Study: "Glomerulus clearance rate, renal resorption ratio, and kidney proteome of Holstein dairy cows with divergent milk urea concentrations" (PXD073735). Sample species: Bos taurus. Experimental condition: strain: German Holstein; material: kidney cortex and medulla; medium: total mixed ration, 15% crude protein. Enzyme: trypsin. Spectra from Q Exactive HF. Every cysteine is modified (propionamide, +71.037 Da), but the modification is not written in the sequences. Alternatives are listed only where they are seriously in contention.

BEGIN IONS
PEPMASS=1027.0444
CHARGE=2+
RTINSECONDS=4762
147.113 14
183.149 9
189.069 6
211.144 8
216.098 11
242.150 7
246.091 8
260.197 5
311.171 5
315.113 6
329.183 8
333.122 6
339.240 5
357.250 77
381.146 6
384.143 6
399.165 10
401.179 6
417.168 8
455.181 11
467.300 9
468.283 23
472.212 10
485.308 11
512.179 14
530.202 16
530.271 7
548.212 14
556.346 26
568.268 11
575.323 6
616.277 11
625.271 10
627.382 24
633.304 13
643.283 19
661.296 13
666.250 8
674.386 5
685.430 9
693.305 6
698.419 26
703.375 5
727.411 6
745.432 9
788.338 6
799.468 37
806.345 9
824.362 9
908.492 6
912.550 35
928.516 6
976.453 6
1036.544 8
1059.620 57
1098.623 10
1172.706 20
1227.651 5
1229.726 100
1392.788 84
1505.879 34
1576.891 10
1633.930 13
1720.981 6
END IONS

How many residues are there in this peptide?
Length: 21 residues.

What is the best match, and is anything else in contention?
MGGSSGALYGLFLTAAAQPLK - 0.99

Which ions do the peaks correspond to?
147.113 y1
183.149 internal PL-CO
189.069 b2
211.144 internal PL
216.098 internal SGA
242.150 internal GAL
246.091 b3
260.197 y2
315.113 b4-H2O
329.183 internal SGAL
333.122 b4
339.240 y3-H2O
357.250 y3
467.300 y4-H2O
468.283 y4-NH3
485.308 y4
530.202 b7-H2O
548.212 b7
556.346 y5
627.382 y6
633.304 a8
643.283 b8-H2O
661.296 b8
698.419 y7
799.468 y8
806.345 b9-H2O
824.362 b9
912.550 y9
976.453 b11-H2O
1059.620 y10
1172.706 y11
1229.726 y12
1392.788 y13
1505.879 y14
1633.930 y16

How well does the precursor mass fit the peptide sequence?
Error in ppm: +1.4 (calculated m/z 1027.0430).